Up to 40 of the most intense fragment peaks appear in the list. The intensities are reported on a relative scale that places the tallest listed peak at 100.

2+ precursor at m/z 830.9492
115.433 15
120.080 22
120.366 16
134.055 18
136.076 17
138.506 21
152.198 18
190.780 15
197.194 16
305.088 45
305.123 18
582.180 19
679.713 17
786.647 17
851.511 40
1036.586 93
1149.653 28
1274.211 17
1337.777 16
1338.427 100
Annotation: y8+ at 851.511, y11+ +GGA at 1036.586, y12+ +L at 1149.653, F immonium at 120.080, Y immonium at 136.076
Rank 1: FSNYLGGAPVLNVPGR
Estimated confidence: 60%
Observed mass: 1659.884 Da

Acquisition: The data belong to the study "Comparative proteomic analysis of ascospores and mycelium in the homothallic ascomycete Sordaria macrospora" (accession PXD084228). Organism of origin: Sordaria macrospora. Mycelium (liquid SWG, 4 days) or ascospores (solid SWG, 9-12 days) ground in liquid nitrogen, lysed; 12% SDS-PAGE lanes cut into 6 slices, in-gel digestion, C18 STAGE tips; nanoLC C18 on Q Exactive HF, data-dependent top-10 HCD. The protease here was trypsin. Data were collected with HCD fragmentation on Q Exactive HF.